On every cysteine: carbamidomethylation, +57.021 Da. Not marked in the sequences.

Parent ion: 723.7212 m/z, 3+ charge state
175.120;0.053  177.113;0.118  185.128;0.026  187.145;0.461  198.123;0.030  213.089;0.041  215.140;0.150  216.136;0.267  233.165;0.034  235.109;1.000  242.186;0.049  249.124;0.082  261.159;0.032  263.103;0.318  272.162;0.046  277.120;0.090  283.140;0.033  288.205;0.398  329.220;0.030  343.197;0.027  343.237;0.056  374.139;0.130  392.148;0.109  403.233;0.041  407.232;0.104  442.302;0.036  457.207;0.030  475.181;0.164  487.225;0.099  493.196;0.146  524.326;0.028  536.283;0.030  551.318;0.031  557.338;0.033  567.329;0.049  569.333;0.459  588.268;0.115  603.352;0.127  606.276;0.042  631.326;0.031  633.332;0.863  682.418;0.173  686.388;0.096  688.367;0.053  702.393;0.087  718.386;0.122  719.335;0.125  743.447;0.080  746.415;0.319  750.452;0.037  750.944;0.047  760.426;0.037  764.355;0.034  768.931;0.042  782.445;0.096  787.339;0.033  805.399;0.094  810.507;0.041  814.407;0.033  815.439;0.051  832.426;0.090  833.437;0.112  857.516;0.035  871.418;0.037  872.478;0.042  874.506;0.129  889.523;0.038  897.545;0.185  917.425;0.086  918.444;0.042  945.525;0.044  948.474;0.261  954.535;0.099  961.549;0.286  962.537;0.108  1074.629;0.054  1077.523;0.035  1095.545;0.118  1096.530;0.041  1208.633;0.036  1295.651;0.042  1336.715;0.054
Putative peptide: DFETLKVDFLSKLPEM[+15.9949]LK, firm
Modified residues: oxidation on M16 | Elemental formula: C100H161N21O30S | Calculated monoisotopic mass: 2168.1439 Da | Precursor mass error: -1.0 ppm | Cleavages seen: 14 of 17 | Protein match: Glutathione S-transferase class-mu 26 kDa isozyme (P08515) | Species: Schistosoma japonicum | Measured neutral mass: 2168.142 Da | Stretches of unproven order: D1-F2, M16-K18
Peak identities: 407.232 [y(3)] | 536.283 [y(4)] | 633.332 [y(5)] | 746.415 [y(6)] | 874.506 [y(7)] | 961.549 [y(8)] | 1074.629 [y(9)] | 1336.715 [y(11)] | 718.386 [y(12)(2+)] | 782.445 [y(13)(2+)] | 889.523 [y(15)(2+)] | 263.103 [b(2)] | 392.148 [b(3)] | 493.196 [b(4)] | 606.276 [b(5)] | 833.437 [b(7)] | 948.474 [b(8)] | 1095.545 [b(9)] | 1208.633 [b(10)] | 1295.651 [b(11)] | 768.931 [b(13)(2+)] | 242.186 [y(2)-H2O] | 343.237 [y(3)-CH4SO] | 569.333 [y(5)-CH4SO] | 682.418 [y(6)-CH4SO] | 810.507 [y(7)-CH4SO] | 897.545 [y(8)-CH4SO] | 750.452 [y(13)-CH4SO(2+)] | 857.516 [y(15)-CH4SO(2+)] | 945.525 [y(16)-NH3(2+)] | 374.139 [b(3)-H2O] | 475.181 [b(4)-H2O] | 588.268 [b(5)-H2O] | 815.439 [b(7)-H2O] | 1077.523 [b(9)-H2O] | 235.109 [a(2)] | 702.393 [parent-CH4SO(3+)] | 187.145 [internal TL-CO] | 198.123 [internal SK-H2O] | 215.140 [internal TL] | 216.136 [internal SK] | 233.165 [internal FL-CO] | 249.124 [internal FE-CO] | 261.159 [internal FL] | 277.120 [internal FE] | 329.220 [internal LSK] | 343.197 [internal KVD] | 442.302 [internal TLKV] | 487.225 [internal LPEM[+15.9949]]

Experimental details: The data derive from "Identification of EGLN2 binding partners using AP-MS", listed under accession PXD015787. The sample derives from Homo sapiens. Cleavage enzyme: trypsin. The measurements used Q Exactive as the mass spectrometer and HCD for fragmentation.